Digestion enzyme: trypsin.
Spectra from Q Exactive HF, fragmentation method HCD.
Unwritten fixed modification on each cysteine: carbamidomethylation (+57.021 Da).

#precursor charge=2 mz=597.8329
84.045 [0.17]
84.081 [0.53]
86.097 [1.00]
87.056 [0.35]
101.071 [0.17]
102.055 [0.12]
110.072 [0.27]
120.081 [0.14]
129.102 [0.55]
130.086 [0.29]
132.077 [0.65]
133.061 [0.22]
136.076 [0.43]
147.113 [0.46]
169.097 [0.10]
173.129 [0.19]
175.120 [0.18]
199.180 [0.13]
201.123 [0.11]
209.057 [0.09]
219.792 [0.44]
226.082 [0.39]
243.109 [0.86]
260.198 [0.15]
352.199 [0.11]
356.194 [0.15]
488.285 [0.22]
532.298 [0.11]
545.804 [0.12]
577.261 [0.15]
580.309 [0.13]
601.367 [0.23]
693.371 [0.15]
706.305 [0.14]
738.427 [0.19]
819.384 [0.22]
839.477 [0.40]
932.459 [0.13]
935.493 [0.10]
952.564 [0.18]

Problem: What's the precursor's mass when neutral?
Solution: Applying (m/z − 1.00728) × 2 yields 1193.651 Da.

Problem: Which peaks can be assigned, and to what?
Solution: 147.113 y1, 260.198 y2, 488.285 y4, 601.367 y5, 738.427 y6, 839.477 y7, 952.564 y8, 243.109 b2, 356.194 b3, 129.102 y1-H2O, 130.086 y1-NH3, 532.298 y9-NH3(2+), 226.082 b2-NH3, 87.056 a1, 352.199 int ITH, 84.045 imm. Q-NH3, 84.081 imm. K-NH3, 86.097 imm. L/I, 101.071 imm. Q, 110.072 imm. H

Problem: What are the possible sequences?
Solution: NQITHLNNLK
Confidence in the match: 0.99
Not ruled out: none found

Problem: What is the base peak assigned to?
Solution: Assignment for m/z 86.097: imm. L/I, i.e. the immonium ion of leucine or isoleucine.